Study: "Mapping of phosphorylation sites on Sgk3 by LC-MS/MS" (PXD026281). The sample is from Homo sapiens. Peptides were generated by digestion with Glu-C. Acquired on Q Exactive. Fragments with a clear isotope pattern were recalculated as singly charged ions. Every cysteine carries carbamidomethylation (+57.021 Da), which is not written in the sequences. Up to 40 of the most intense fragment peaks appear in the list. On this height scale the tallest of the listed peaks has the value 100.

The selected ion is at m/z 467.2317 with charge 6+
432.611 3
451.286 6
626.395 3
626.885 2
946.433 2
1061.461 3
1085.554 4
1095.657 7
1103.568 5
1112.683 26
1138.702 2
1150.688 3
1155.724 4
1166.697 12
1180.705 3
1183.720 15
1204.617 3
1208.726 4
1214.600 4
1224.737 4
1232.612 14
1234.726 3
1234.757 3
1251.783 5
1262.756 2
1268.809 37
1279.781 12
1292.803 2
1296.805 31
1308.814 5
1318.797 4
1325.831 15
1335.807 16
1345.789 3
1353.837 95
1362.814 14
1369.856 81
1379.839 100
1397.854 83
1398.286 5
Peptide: GRKQDKGGFGFRKGGPDDRGM(ox)GSSRE (prob. 60%)
Assigned peaks:
432.611 3 ?
451.286 6 ?
626.395 3 ?
626.885 2 ?
946.433 2 y9-CH4SO
1061.461 3 y10-CH4SO
1085.554 4 ?
1095.657 7 ?
1103.568 5 ?
1112.683 26 ?
1138.702 2 ?
1150.688 3 ?
1155.724 4 ?
1166.697 12 ?
1180.705 3 ?
1183.720 15 ?
1204.617 3 ?
1208.726 4 ?
1214.600 4 ?
1224.737 4 ?
1232.612 14 ?
1234.726 3 ?
1234.757 3 ?
1251.783 5 ?
1262.756 2 ?
1268.809 37 ?
1279.781 12 ?
1292.803 2 ?
1296.805 31 ?
1308.814 5 ?
1318.797 4 ?
1325.831 15 ?
1335.807 16 ?
1345.789 3 ?
1353.837 95 ?
1362.814 14 ?
1369.856 81 ?
1379.839 100 ?
1397.854 83 ?
1398.286 5 ?